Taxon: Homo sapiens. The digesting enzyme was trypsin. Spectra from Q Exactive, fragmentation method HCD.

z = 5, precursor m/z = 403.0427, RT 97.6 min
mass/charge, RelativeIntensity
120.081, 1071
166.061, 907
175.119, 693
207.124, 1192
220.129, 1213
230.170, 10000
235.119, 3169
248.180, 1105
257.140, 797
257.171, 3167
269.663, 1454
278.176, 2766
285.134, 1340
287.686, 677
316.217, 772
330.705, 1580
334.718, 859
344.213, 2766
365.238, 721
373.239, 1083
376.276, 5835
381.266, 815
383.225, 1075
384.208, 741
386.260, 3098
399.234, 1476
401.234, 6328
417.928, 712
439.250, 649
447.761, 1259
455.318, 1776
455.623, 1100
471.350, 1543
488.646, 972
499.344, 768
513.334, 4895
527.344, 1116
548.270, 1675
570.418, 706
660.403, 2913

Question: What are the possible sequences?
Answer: [TMT6plex]-NGM[Oxidation]VLK[TMT6plex]PHFHK[TMT6plex]
Match probability: 0.99
Also possible: none

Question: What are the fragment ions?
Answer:
intact tag: 230.170
b2: 401.234
y1: 376.276
y2: 513.334
internal PH: 235.119
y2++: 257.171
y3: 660.403
b1: 344.213
internal K[TMT6plex]P: 455.318
b3: 548.270
y3++: 330.705
internal LK[TMT6plex]: 471.350
y4++: 399.234
internal HF: 285.134
y5++: 447.761
internal PH-CO: 207.124
y7+++: 455.623
a2: 373.239
b2-H2O: 383.225
imm(F): 120.081
y8+++: 488.646
internal HF-CO: 257.140
a1: 316.217
b2-NH3: 384.208
y6+++: 417.928
internal VLK[TMT6plex]: 570.418
y5-NH3++: 439.250

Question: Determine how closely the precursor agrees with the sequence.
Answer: The m/z should be 403.0434 in theory, so the error is -1.7 ppm.

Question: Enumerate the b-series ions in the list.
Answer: b1, b2 and b3.

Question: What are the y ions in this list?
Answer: y1, y2, y3, y4, y5, y6, y7 and y8.

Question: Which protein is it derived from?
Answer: Large ribosomal subunit protein eL13 (RPL13, P26373), residues 6 to 16.